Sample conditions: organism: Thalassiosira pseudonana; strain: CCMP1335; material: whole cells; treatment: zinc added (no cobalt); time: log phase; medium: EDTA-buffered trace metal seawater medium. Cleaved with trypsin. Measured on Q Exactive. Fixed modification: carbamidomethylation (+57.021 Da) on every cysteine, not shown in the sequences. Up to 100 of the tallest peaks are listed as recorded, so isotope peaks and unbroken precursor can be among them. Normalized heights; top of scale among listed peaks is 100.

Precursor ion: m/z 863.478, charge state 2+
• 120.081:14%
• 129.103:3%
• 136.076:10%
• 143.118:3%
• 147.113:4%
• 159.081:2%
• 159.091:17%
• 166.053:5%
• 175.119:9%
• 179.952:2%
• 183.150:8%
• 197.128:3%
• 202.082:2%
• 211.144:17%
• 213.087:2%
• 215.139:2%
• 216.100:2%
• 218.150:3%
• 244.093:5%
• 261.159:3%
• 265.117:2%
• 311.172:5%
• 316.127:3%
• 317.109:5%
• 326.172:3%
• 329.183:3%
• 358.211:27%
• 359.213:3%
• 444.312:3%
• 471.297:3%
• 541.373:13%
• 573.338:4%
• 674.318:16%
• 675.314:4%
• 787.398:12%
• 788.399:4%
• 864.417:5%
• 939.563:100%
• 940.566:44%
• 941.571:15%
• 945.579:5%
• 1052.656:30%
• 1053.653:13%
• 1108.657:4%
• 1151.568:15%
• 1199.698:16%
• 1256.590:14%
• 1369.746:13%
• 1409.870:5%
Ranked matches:
1. SNDPLFIPVAVGLLDR, fairly high, 90%
Mods: none
Elemental formula: C79H128N20O23
Calculated monoisotopic mass: 1724.9461 Da
Explained intensity: 71%
Bond coverage: 7 of 15
Protein: Membrane alanine aminopeptidase (THAPSDRAFT_261756, B8BXM0)
Peak identities:
m/z 939.563: y9
m/z 940.566: y9 isotope
m/z 1052.656: y10
m/z 358.211: internal PLF
m/z 211.144: internal PL
m/z 1199.698: y11
m/z 674.318: b6
m/z 941.571: y9 2nd isotope
m/z 120.081: imm(F)
m/z 1053.653: y10 isotope
m/z 787.398: b7
m/z 175.119: y1
m/z 183.150: internal PL-CO
m/z 317.109: b3
m/z 1409.870: y13
m/z 788.399: b7 isotope
m/z 573.338: y5
m/z 471.297: internal PLFI
m/z 359.213: internal PLF isotope
m/z 326.172: internal DPL
m/z 261.159: internal LF
m/z 197.128: internal PV
m/z 213.087: internal DP
m/z 202.082: b2
Probably mixed in: ADGIGGFYSGFLPILAK [z=2] - y1 147.113, y2 218.150, b3 244.093, y5 541.373, y9 945.579, y13 1369.746